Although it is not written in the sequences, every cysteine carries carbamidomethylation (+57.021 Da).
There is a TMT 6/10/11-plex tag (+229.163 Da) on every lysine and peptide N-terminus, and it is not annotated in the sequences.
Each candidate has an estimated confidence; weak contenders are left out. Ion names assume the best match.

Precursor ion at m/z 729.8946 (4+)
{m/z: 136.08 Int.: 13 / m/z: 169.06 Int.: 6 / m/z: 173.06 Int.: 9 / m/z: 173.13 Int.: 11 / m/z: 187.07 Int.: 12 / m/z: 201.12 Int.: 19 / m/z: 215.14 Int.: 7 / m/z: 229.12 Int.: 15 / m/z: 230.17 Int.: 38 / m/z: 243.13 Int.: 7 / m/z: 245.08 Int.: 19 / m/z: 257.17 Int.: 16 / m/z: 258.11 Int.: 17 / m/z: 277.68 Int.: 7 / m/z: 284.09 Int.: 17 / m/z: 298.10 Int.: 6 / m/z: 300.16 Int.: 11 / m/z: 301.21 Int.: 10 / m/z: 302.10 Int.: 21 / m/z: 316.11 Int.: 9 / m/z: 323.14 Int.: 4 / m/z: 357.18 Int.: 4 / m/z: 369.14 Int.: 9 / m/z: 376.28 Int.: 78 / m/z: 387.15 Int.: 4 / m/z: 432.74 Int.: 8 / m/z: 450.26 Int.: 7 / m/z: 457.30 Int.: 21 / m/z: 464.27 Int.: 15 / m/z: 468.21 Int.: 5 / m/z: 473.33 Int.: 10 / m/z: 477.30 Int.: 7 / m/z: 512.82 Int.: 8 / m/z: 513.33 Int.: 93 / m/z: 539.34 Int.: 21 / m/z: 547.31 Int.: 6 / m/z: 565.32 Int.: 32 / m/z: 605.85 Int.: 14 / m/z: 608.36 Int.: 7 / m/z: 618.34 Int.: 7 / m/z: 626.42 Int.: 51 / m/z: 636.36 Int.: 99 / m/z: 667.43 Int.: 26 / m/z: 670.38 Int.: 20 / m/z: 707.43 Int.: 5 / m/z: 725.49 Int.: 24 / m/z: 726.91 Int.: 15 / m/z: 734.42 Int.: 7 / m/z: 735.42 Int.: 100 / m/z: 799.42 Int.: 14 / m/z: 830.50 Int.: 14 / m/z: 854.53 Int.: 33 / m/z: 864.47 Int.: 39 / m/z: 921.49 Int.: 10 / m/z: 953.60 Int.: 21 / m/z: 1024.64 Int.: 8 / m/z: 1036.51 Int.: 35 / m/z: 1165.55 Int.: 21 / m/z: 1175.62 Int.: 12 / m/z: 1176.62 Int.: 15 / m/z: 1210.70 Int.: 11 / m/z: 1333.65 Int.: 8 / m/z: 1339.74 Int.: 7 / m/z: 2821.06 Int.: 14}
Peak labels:
- y1, 376.28
- y2, 513.33
- y2^2+, 257.17
- y3, 626.42
- y4, 725.49
- y5, 854.53
- y6, 953.60
- y6^2+, 477.30
- y7, 1024.64
- y7^2+, 512.82
- y9, 1210.70
- y9^2+, 605.85
- y10, 1339.74
- y10^2+, 670.38
- y11^2+, 726.91
- y20^2+, 1176.62
- b1, 301.21
- b2, 464.27
- b3, 565.32
- b4, 636.36
- b5, 735.42
- b6, 864.47
- b7, 921.49
- b8, 1036.51
- b9, 1165.55
- b3-H2O, 547.31
- b4-H2O, 618.34
- b11-H2O, 1333.65
- a4, 608.36
- a5, 707.43
- internal EG-H2O, 169.06
- internal GD, 173.06
- internal SL-CO, 173.13
- internal EG, 187.07
- internal SL, 201.12
- internal LE-CO, 215.14
- internal VE, 229.12
- internal LE, 243.13
- internal DE, 245.08
- internal GEA, 258.11
- internal EGD-H2O, 284.09
- internal EGE-H2O, 298.10
- internal AVE, 300.16
- internal EGD, 302.10
- internal EGE, 316.11
- internal AVEG, 357.18
- internal EGEA, 387.15
- Imm-Y, 136.08
- tag ion, 230.17
Putative peptide: AYTAVEGDEVSLLEGEAVEVIHK (confidence 0.99)
Mods: only the fixed ones
Formula: C124[13C]8H212N28[15N]2O43
Monoisotopic mass: 2915.5534 Da
Bond coverage: 19 of 22
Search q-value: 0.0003
Measured neutral mass: 2915.549 Da
Stretches of unproven order: V10-L12, G15-E16

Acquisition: Sample origin: Homo sapiens. Conditions of this sample: material: lung tissue; clinical group: never-smoker lung adenocarcinoma without EGFR or ALK alteration; extract: tryptic peptides, high-pH reversed-phase fraction, global proteome; fraction: 18. Proteins were cut into peptides with trypsin. The spectra come from Q Exactive, and fragmentation was by HCD.